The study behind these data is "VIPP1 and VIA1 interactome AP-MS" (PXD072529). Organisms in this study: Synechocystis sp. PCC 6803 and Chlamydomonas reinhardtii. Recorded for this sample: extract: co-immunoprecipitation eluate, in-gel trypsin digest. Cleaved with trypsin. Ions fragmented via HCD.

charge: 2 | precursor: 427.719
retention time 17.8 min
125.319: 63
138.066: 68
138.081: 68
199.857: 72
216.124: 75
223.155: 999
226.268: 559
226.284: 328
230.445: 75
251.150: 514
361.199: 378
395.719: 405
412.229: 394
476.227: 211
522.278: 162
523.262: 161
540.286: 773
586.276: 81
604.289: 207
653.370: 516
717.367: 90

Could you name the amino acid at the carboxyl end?
R, arginine.

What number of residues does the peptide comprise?
Peptide length = 7 residues.

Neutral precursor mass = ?
853.423 Da, which is the difference m/z − 1.00728 multiplied by 2.

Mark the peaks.
- a2, 223.155
- b2, 251.150
- b3-H2O, 361.199
- parent-CH4SO^2+, 395.719
- y4-CH4SO, 412.229
- y4, 476.227
- y5-CH4SO, 540.286
- y5, 604.289
- y6-CH4SO, 653.370
- y6, 717.367

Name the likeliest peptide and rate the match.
{"HIQPGM[+15.9949]R": 0.98}

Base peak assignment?
The m/z 223.155 peak is a2, meaning the first 2 residues (HI), charge 1+, minus CO.